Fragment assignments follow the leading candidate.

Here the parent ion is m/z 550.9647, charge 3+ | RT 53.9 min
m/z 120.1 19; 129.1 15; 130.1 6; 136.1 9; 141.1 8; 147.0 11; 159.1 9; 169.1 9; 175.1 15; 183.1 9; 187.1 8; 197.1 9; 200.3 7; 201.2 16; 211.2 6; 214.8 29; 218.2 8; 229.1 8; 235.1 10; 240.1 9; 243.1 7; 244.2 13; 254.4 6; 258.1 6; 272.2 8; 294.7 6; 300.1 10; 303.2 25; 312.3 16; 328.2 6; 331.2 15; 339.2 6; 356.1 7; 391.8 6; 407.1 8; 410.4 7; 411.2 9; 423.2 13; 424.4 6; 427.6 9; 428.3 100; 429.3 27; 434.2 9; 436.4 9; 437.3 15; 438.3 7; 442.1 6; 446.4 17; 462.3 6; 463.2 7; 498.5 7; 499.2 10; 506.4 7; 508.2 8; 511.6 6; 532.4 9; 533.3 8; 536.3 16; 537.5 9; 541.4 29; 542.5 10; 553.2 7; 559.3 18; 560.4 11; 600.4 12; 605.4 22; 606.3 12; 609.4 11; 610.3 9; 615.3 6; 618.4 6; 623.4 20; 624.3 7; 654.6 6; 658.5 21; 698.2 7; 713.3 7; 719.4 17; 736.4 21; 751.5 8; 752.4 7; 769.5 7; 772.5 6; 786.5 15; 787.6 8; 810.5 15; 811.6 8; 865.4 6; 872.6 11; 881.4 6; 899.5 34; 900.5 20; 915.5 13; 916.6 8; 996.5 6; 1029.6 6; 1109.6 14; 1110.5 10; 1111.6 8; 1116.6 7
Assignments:
147.0	y1 +K
218.2	y2 +A
331.2	y3 +I
446.4	y4 +D
559.3	y5 +I
658.5	y6 +V
786.5	y7 +Q
915.5	y8 +E
423.2	b4
536.3	b5 +I
623.4	b6 +S
312.3	b6++
736.4	b7 +L
865.4	b8 +E
129.1	y1-H2O
201.2	y2-NH3
428.3	y4-H2O
769.5	y7-NH3
235.1	b2-NH3
605.4	b6-H2O
624.3	b6 isotope
787.6	y7 isotope
916.6	y8 isotope
Peptide call: HNGNISLEQVIDIAK [99%]
PTMs: none
Theoretical neutral mass: 1649.8737 Da
Bond coverage: 11 of 14
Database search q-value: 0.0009
Precursor neutral mass: 1649.872 Da
Residues the ladder does not order: H1-N4

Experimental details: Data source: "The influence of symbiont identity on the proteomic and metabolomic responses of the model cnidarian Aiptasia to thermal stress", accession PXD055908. The sample derives from Exaiptasia diaphana. Proteins were proteolysed with trypsin. Run on Orbitrap Fusion Lumos, fragmented with HCD. The fragment scans are low resolution (about ±0.5 m/z).